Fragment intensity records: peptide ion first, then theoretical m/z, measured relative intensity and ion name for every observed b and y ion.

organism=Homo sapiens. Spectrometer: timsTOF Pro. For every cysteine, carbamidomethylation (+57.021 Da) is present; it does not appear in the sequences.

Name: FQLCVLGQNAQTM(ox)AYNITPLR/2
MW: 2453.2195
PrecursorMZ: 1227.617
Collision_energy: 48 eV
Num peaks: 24
276.134 12 b2
385.256 39 y3
389.218 36 b3
486.303 100 y4
549.249 24 b4
599.388 37 y5
648.317 32 b5
713.430 6 y6
761.401 14 b6
818.423 21 b7
876.494 12 y7
946.482 26 b8
947.531 4 y8
1060.524 4 b9
1094.566 16 y9
1131.562 4 b10
1195.614 27 y10
1259.620 27 b11
1323.673 9 y11
1360.668 17 b12
1394.710 15 y12
1508.753 18 y13
1578.740 15 b14
1693.833 4 y15

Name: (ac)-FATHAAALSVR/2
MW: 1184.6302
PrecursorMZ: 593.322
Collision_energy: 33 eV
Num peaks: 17
261.123 38 b2
274.187 5 y2
361.219 31 y3
362.171 16 b3
474.303 14 y4
499.230 10 b4
545.341 81 y5
570.267 28 b5
616.378 90 y6
641.304 6 b6
687.415 100 y7
712.341 28 b7
824.474 32 y8
912.457 8 b9
925.521 32 y9
996.559 6 y10
1011.526 2 b10

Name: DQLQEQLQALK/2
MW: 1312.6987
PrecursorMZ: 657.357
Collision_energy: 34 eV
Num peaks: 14
244.093 75 b2
260.197 17 y2
331.234 77 y3
357.177 31 b3
459.293 52 y4
485.235 22 b4
572.377 44 y5
614.278 21 b5
700.435 58 y6
742.337 16 b6
829.478 100 y7
855.421 14 b7
957.536 55 y8
1070.620 24 y9